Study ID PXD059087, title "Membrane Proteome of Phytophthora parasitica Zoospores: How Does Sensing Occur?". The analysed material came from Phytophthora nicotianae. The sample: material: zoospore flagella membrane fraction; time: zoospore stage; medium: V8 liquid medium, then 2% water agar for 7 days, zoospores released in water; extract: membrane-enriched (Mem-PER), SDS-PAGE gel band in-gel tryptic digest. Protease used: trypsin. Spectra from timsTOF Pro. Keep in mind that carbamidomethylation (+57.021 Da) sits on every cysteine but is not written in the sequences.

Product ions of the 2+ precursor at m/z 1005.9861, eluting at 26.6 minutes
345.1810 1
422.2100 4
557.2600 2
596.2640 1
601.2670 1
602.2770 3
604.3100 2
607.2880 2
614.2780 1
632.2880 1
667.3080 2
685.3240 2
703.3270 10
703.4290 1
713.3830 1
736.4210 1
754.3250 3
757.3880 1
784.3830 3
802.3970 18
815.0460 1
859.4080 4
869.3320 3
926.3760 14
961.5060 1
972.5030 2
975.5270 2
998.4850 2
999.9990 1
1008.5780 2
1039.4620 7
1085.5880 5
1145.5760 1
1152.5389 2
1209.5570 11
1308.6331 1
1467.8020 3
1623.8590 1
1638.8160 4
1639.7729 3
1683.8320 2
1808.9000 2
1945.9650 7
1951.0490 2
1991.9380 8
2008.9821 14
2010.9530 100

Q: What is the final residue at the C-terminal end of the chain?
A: Lysine (K).

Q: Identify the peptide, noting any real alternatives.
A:
1. SDAVTTGAVGLIGDM[Oxidation]GQAM[Oxidation]GK [0.99]

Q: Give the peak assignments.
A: 422.21 -> y_4+, 557.26 -> b_6-H2O+, 607.29 -> y_6+, 614.28 -> b_7-H2O+, 632.29 -> b_7+, 685.32 -> b_8-H2O+, 703.33 -> b_8+, 754.33 -> y_7+, 784.38 -> b_9-H2O+, 802.40 -> b_9+, 859.41 -> b_10+, 926.38 -> y_9+, 972.50 -> b_11+, 1039.46 -> y_10+, 1085.59 -> b_12+, 1152.54 -> y_11+, 1209.56 -> y_12+, 1308.63 -> y_13+, 1808.90 -> y_19+, 2010.95 -> prec+

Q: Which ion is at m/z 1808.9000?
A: m/z 1808.9000 = y_19+; the last 19 residues (AVTTGAVGLIGDMGQAMGK), charge 1+.

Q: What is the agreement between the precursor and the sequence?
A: We calculate m/z 1005.9772, so the error is +8.9 ppm.

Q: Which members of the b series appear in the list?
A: b7, b8, b9, b10, b11 and b12.